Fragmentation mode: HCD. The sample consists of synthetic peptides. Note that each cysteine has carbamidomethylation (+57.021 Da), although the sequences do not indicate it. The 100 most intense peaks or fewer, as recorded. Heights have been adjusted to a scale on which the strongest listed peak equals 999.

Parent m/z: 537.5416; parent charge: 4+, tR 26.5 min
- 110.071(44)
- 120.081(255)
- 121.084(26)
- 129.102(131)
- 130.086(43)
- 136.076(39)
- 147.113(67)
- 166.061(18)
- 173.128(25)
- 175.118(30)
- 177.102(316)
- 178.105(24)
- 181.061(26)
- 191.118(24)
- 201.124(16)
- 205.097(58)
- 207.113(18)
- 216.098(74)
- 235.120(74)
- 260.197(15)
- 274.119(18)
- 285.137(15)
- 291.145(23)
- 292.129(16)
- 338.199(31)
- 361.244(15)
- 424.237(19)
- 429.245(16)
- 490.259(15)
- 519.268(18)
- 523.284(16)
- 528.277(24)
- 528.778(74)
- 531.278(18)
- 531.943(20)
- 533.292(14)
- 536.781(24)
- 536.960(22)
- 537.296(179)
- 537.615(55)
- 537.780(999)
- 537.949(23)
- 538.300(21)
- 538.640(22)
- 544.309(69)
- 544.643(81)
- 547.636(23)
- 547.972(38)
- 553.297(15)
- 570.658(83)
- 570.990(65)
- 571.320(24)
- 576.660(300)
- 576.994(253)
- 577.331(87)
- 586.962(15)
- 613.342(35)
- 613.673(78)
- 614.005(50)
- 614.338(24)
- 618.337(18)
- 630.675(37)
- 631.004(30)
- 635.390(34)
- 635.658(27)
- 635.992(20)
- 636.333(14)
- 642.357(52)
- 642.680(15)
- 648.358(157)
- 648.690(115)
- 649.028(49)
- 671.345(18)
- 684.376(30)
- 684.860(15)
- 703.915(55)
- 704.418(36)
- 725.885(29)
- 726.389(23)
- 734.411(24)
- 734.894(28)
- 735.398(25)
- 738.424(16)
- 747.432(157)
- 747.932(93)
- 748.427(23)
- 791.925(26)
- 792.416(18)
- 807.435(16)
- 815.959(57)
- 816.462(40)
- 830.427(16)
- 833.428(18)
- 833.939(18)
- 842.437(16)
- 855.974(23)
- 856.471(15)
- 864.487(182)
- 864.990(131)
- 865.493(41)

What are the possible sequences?
- GFSQPHSHAQALRQLQTLK (confidence 99%)

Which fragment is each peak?
110.071 (H immonium), 120.081 (F immonium), 121.084 (F immonium M+1), 129.102 (y1-H2O+), 130.086 (y1-NH3+), 147.113 (y1+), 177.102 (a2+), 178.105 (a2+ M+1), 205.097 (b2+), 216.098 (SQ internal), 235.120 (PH internal), 260.197 (y2+), 274.119 (b3-H2O+), 292.129 (b3+), 361.244 (y3+), 523.284 (y18++++), 544.309 (y14+++), 544.643 (y14+++ M+1), 576.660 (y15+++), 576.994 (y15+++ M+1), 577.331 (y15+++ M+2), 635.390 (y11++), 648.358 (y17+++), 648.690 (y17+++ M+1), 649.028 (y17+++ M+2), 703.915 (y12++), 704.418 (y12++ M+1), 738.424 (y13-H2O++), 747.432 (y13++), 747.932 (y13++ M+1), 748.427 (y13++ M+2), 815.959 (y14++), 816.462 (y14++ M+1), 855.974 (y15-NH3++), 856.471 (y15-NH3++ M+1), 864.487 (y15++), 864.990 (y15++ M+1), 865.493 (y15++ M+2)